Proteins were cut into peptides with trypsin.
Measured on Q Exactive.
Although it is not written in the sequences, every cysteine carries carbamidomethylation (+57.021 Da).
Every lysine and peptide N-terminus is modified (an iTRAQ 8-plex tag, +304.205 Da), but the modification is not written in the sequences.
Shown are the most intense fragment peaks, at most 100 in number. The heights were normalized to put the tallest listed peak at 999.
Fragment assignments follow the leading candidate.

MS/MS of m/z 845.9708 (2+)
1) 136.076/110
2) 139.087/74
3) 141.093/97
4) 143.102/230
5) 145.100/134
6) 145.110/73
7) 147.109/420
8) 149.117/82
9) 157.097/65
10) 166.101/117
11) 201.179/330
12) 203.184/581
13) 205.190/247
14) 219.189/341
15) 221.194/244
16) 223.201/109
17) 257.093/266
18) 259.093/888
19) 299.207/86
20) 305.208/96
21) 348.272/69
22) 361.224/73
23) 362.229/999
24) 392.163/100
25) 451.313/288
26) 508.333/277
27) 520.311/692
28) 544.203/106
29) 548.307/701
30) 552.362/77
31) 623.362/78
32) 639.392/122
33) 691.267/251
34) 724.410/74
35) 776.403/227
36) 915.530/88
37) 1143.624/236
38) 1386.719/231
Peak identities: 136.076 = immonium Y, 305.208 = tag ion, 362.229 = b1, 451.313 = y1, 520.311 = a2, 548.307 = b2, 552.362 = y2, 639.392 = y3, 776.403 = b4, 915.530 = y5, 1143.624 = y7
Proposed sequence: GWPMYLSTK
Probability correct: 99%
Modified residues: only the fixed ones; Chemical formula: C65[13C]14H123N17[15N]2O19S; Theoretical neutral mass: 1689.9374 Da; Mass error: -6.1 ppm; Organism: Ctenopharyngodon idella